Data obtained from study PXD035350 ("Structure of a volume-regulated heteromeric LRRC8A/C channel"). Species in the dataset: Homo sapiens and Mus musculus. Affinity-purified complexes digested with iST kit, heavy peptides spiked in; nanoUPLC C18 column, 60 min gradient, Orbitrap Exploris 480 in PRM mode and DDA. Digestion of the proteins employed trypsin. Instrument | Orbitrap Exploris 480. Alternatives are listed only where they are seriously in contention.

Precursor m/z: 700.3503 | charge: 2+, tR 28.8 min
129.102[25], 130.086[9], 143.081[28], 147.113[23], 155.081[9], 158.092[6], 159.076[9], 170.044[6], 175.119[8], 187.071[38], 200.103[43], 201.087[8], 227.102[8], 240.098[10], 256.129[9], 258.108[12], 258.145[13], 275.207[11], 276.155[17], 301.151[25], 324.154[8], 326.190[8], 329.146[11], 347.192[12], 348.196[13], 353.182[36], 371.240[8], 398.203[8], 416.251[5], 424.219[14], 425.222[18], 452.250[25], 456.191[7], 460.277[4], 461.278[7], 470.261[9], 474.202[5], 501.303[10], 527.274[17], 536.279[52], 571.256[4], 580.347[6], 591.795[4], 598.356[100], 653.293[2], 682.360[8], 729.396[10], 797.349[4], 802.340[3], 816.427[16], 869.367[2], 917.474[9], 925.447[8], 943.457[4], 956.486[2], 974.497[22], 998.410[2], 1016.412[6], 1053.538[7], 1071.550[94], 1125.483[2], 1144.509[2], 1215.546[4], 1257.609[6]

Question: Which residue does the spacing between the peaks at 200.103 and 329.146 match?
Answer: For a gap of 129.043, the match is glutamate (E), with residue mass 129.043.

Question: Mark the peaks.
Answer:
| m/z | ion |
|---|---|
| 129.102 | y1-H2O |
| 130.086 | y1-NH3 |
| 143.081 | b2 |
| 147.113 | y1 |
| 155.081 | internal PG |
| 159.076 | internal GT |
| 187.071 | internal GE |
| 200.103 | b3 |
| 227.102 | internal EP |
| 240.098 | internal AGE-H2O |
| 256.129 | internal PGT |
| 258.108 | internal AGE |
| 258.145 | internal EK |
| 275.207 | y2 |
| 301.151 | a4 |
| 324.154 | internal PPE |
| 329.146 | b4 |
| 452.250 | internal PPEK |
| 474.202 | internal PGTSM |
| 501.303 | y4 |
| 527.274 | y10-H2O++ |
| 536.279 | y10++ |
| 571.256 | internal PGTSMP |
| 580.347 | y5-H2O |
| 591.795 | y11-H2O++ |
| 598.356 | y5 |
| 653.293 | b8-H2O |
| 729.396 | y6 |
| 802.340 | b9 |
| 816.427 | y7 |
| 917.474 | y8 |
| 956.486 | y9-H2O |
| 974.497 | y9 |
| 1053.538 | y10-H2O |
| 1071.550 | y10 |
| 1125.483 | b12 |
| 1257.609 | y12 |

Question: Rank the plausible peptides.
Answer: AAGEPGTSMPPEKK
Confidence: almost certain, 99%
Other candidates: none close

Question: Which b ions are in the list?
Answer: b2, b3, b4, b9 and b12.

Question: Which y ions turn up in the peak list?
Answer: y1, y2, y4, y5, y6, y7, y8, y9, y10 and y12.

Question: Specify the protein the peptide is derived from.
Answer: E3 ubiquitin-protein ligase BRE1A (RNF20, Q5VTR2, Homo sapiens), residues 9 to 22; the same sequence is also encoded elsewhere (other genes: 1).